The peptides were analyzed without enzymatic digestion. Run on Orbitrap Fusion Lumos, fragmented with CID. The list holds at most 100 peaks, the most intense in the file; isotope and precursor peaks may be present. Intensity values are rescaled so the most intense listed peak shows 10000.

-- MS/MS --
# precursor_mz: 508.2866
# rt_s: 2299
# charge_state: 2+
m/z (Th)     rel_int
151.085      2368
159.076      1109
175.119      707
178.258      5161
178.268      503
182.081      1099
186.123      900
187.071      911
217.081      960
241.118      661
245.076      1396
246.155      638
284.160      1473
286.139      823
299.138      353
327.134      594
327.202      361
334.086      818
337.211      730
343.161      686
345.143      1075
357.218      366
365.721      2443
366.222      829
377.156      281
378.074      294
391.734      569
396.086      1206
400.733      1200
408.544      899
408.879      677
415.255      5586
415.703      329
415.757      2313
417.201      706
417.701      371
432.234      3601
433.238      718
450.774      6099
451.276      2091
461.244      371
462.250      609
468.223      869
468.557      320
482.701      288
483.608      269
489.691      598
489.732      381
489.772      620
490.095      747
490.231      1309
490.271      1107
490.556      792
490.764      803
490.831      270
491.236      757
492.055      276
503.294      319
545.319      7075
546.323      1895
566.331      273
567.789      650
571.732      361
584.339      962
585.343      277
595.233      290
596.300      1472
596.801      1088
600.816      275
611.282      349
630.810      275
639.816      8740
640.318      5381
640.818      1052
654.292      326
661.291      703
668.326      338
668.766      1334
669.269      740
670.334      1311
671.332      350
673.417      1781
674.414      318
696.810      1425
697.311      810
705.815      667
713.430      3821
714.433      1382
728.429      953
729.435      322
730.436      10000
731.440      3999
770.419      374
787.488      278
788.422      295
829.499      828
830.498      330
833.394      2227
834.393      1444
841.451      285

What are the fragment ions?
175.119 (y1 +R), 246.155 (y2 +A), 432.234 (y3 +W), 545.319 (y4 +I), 673.417 (y5 +K), 337.211 (y5++), 730.436 (y6 +G), 365.721 (y6++), 829.499 (y7 +V), 415.255 (y7++), 450.774 (y8++ +A), 187.071 (b2 +DA), 286.139 (b3 +V), 343.161 (b4 +G), 584.339 (b6 +KI), 770.419 (b7 +W), 841.451 (b8 +A), 566.331 (b6-H2O), 284.160 (b6-NH3++), 159.076 (a2), 186.123 (GK internal), 366.222 (y6++ isotope), 415.757 (y7++ isotope), 433.238 (y3 isotope), 451.276 (y8++ isotope), 546.323 (y4 isotope), 585.343 (b6 isotope), 731.440 (y6 isotope), 830.498 (y7 isotope)

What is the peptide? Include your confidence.
  DAVGKIWAR (confident, 99%)

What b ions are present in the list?
b2, b3, b4, b6, b7 and b8.

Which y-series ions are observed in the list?
y1, y2, y3, y4, y5, y6, y7 and y8.